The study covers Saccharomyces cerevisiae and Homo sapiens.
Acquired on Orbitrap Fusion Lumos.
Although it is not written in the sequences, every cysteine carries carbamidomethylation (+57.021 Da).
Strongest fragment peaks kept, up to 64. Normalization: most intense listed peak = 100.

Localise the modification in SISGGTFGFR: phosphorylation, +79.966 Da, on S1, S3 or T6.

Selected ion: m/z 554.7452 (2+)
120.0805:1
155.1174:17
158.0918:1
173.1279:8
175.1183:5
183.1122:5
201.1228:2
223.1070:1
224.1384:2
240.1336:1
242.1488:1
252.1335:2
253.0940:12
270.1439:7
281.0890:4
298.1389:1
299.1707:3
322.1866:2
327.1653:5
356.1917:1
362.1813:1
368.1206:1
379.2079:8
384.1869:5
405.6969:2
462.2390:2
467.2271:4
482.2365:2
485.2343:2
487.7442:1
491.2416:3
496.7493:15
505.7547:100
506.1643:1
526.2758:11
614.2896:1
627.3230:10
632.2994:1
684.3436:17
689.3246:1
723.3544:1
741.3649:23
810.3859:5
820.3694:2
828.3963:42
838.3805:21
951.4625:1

So it is S1: S(ph)ISGGTFGFR. A modification at S1 accounts for b2 at 281.0890 and y8 at 828.3963, whereas one at S3 does not. It is S1, and not T6, that fits y6 at 684.3436, y7 at 741.3649 and y8 at 828.3963.

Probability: 0.95
Competing matches: SIS(ph)GGTFGFR (0.05)
Fragment annotation, taking the likeliest candidate:
immonium F	120.0805
y1-17	158.0918
internal-IS-28	173.1279
y1	175.1183
b2-98	183.1122
internal-IS	201.1228
a2	253.0940
b3-98	270.1439
b2	281.0890
y2	322.1866
b4-98	327.1653
y3-17	362.1813
b3	368.1206
y3	379.2079
b5-98	384.1869
y8-18^2+	405.6969
y9-18^2+	462.2390
b6-98	485.2343
precursor-98^2+	505.7547
y4	526.2758
y5	627.3230
b7-98	632.2994
y6	684.3436
b8-98	689.3246
y7-18	723.3544
y7	741.3649
y8-18	810.3859
y8	828.3963